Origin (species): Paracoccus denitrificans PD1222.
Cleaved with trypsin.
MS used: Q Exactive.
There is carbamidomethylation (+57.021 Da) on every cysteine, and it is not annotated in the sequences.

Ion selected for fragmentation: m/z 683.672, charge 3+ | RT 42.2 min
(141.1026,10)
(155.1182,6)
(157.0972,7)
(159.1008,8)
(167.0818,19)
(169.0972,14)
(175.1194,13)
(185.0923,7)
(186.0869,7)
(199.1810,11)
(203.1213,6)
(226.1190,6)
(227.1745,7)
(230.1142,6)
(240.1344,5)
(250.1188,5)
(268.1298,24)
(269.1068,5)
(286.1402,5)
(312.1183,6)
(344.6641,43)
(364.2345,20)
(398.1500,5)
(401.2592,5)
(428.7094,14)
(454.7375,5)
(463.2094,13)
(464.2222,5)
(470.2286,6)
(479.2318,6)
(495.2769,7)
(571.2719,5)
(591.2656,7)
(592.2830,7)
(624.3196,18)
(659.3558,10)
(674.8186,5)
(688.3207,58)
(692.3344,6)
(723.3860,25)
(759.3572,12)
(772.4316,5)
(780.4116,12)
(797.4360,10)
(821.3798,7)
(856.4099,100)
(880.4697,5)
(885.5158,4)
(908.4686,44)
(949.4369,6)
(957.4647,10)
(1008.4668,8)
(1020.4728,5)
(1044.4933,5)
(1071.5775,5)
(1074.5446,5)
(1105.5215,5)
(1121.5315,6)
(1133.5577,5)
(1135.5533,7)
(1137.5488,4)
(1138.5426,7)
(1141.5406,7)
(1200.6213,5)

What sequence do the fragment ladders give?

The neutral mass is 2047.994 Da for the 3+ precursor at m/z 683.672.

With water plus a proton (19.018) as the starting point, the y ladder from the C-terminus reads:
y1 175.1194: +156.1016 = R
y(n) 463.2094: +288.0900 = a gap that fits C(+57.02) + Q (order open)
y(n) 591.2656: +128.0562 = Q
y(n) 688.3207: +97.0551 = P
y(n) 759.3572: +71.0365 = A
y(n) 856.4099: +97.0527 = P
y(n) 957.4647: +101.0548 = T
y(n) 1044.4933: +87.0286 = S
y(n) 1141.5406: +97.0473 = P
Interval from the last y ion to the full peptide (MH+): 907.46 = unidentified residues

b-ion ladder, read starting at the N-terminus, from a single proton (1.007):
b2 227.1745: +226.1672 = a gap consistent with L/I + L/I
b3 364.2345: +137.0600 = H
b4 495.2769: +131.0424 = M
b5 624.3196: +129.0427 = E
b6 723.3860: +99.0664 = V
b7 780.4116: +57.0256 = G
b8 908.4686: +128.0570 = Q

From these steps alone: {226.1672}HMEVGQPSTPAPQ{288.0900}R.

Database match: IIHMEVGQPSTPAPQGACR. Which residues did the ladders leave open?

- II: calculated 226.168, observed 226.1672
- GAC(cam): calculated 288.089, observed 288.0900
The peptide's calculated mass is 2047.993 Da.

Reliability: high, 99%
Peak labels:
141.1026 internal-PA-CO
157.0972 internal-VG
167.0818 internal-PS-H2O
169.0972 internal-PA
175.1194 y(1)+
185.0923 internal-PS
186.0869 internal-GQ
199.1810 a(2)+
226.1190 internal-QP
227.1745 b(2)+
268.1298 internal-EVG-H2O
269.1068 internal-HM
286.1402 internal-EVG
344.6641 y(6)++
364.2345 b(3)+
398.1500 internal-HME
428.7094 y(8)++
454.7375 b(8)++
463.2094 y(4)+
470.2286 y(9)-H2O++
479.2318 y(9)++
495.2769 b(4)+
571.2719 y(11)++
591.2656 y(5)+
624.3196 b(5)+
688.3207 y(6)+
723.3860 b(6)+
759.3572 y(7)+
780.4116 b(7)+
856.4099 y(8)+
880.4697 a(8)+
908.4686 b(8)+
957.4647 y(9)+
1044.4933 y(10)+
1074.5446 b(10)-H2O+
1141.5406 y(11)+